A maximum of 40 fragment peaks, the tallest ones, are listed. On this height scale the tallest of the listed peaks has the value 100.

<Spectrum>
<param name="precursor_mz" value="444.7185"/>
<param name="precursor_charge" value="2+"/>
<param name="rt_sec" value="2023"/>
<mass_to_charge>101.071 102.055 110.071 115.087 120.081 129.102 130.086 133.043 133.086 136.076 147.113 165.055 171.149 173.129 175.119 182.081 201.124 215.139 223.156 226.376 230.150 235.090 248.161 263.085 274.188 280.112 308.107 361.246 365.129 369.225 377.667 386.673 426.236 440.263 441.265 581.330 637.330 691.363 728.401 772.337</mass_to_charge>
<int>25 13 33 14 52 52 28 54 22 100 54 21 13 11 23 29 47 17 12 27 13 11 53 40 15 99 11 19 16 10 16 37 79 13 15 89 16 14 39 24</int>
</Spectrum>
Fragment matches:
147.11,y1 +K
248.16,y2 +T
361.25,y3 +L
581.33,y5 +GY
728.40,y6 +F
308.11,b2 +C(cam)F
365.13,b3 +G
129.10,y1-H2O
130.09,y1-NH3
230.15,y2-H2O
133.04,a1
280.11,a2
215.14,internal LT
120.08,immonium F
136.08,immonium Y
Peptide: C(cam)FGYLTK
Match probability: 99%
Chemical formula: C41H61N9O11S | Calculated mass: 887.4211 Da | Precursor mass error: +1.5 ppm | Intensity explained: 55% | Cleavages seen: 6 of 6 | Protein match: Histone deacetylase 4 (HDAC4, P56524) | Species: Homo sapiens | Precursor neutral mass: 887.422 Da | Order not fixed by the main ion series: none

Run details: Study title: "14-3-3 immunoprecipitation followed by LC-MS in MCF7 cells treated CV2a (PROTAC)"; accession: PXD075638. The specimen is from Homo sapiens. Recorded for this sample: strain: MCF7; material: cells; extract: pan-14-3-3 immunoprecipitation. enzyme=trypsin. Spectra were recorded on Orbitrap Exploris 480 using HCD fragmentation.